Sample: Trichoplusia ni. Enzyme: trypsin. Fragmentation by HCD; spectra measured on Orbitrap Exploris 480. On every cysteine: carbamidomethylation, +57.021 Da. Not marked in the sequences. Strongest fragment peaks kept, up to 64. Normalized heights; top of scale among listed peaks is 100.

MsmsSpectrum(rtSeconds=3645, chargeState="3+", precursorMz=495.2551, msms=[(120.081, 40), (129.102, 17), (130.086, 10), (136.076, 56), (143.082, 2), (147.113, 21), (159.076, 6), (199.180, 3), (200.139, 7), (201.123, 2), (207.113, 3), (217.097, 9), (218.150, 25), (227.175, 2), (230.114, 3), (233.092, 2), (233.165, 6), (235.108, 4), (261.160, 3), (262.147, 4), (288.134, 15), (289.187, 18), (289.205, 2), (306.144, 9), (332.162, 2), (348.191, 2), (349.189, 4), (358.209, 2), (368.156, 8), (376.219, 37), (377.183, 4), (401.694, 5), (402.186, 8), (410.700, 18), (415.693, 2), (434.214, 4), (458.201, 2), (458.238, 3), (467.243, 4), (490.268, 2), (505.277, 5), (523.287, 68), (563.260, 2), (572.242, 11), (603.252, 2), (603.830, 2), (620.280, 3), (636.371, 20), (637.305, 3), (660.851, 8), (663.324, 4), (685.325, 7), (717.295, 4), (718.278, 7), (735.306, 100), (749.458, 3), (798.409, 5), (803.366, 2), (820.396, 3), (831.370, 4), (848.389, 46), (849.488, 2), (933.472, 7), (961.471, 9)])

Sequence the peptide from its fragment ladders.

Precursor neutral mass is 1482.743 Da (m/z 495.2551, charge state 3+).

In the y series, reading runs from the C-terminus and begins at water plus a proton (19.018):
y1 147.113: +128.095 = K
y2 218.150: +71.037 = A
y3 289.187: +71.037 = A
y4 376.219: +87.032 = S
y5 523.287: +147.068 = F
y6 636.371: +113.084 = L/I
y7 749.458: +113.087 = L/I
The gap from the last y ion to the whole peptide (MH+) is 734.29, which corresponds to a gap (residues unknown)

b-ion series, N-terminus onward, starting at 1.007 (a proton):
b? 434.214: +433.207 = a gap (residues unknown)
b? 563.260: +129.046 = E
b? 620.280: +57.020 = G
b? 735.306: +115.026 = D
b? 848.389: +113.083 = L/I
b? 961.471: +113.082 = L/I

From these steps alone: <gap 433.207>EGDLLFSAAK. L is written for L/I.

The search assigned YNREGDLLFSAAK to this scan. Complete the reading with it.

Gap 433.207 -> YNR (433.207)
Whole peptide: calculated 1482.747 Da, measured 1482.743.

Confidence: almost certain, 99%
Labelled peaks:
735.306,b6
523.287,y5
136.076,imm. Y
848.389,b7
120.081,imm. F
376.219,y4
218.150,y2
147.113,y1
636.371,y6
289.187,y3
129.102,y1-H2O
288.134,internal FSA-H2O
130.086,y1-NH3
306.144,internal FSA
217.097,internal FS-H2O
961.471,b8
660.851,y12++
368.156,b6++
718.278,b6-NH3
933.472,a8
200.139,y2-H2O
233.165,internal LF-CO
159.076,internal SA
505.277,y5-H2O
377.183,internal FSAA
434.214,b3
831.370,b7-NH3
235.108,internal FS
717.295,b6-H2O
262.147,y5++
199.180,internal LL-CO
749.458,y7
207.113,internal FS-CO
261.160,internal LF
230.114,internal SAA
820.396,a7
620.280,b5
563.260,b4
603.830,y11++
458.201,internal REGD
201.123,y2-NH3
143.082,internal AA
358.209,y4-H2O
227.175,internal LL
415.693,b7-H2O++
603.252,b5-NH3
348.191,internal LFS